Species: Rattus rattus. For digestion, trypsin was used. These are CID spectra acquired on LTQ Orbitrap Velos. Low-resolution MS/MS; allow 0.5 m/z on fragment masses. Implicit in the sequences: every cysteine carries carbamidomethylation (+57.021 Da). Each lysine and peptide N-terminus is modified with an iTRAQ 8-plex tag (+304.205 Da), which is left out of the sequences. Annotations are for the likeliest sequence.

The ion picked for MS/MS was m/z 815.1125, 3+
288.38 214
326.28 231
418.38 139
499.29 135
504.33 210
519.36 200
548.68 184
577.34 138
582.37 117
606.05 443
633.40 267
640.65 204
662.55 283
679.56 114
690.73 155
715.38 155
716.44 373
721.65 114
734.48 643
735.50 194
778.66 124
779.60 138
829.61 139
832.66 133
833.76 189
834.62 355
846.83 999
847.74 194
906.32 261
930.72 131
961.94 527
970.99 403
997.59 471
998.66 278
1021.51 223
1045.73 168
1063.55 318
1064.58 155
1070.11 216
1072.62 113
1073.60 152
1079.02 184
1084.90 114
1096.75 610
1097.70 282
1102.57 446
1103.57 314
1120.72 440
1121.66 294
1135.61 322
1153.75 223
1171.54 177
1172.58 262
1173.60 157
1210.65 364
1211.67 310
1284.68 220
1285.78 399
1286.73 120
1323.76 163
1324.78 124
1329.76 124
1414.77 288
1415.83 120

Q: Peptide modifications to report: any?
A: The answer is no.

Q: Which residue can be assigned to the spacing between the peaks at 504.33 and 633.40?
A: Gap 129.07: glutamate (E), residue mass 129.04.

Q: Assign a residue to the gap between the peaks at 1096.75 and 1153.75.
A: A residue mass of 57.02, that of glycine (G), matches the observed gap of 57.00.

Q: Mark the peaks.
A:
288.38 y2
504.33 y4
519.36 b2
606.05 b9 2+
633.40 y5
662.55 b10 2+
716.44 y6-H2O
721.65 b4
734.48 y6
735.50 y6 iso1
829.61 y7-H2O
834.62 b5
846.83 b14-H2O 2+
906.32 b15 2+
970.99 b16 2+
997.59 b6
998.66 b6 iso1
1063.55 y9
1064.58 y9 iso1
1096.75 b7
1097.70 b7 iso1
1120.72 y10
1121.66 y10 iso1
1135.61 b19 2+
1153.75 b8
1210.65 b9
1211.67 b9 iso1
1323.76 b10
1324.78 b10 iso1
1329.76 y13-H2O

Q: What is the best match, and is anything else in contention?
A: TITTLYVGGLGDTITETDLR, probability 99%

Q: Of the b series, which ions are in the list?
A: b2, b4, b5, b6, b7, b8, b9, b10, b15, b16 and b19.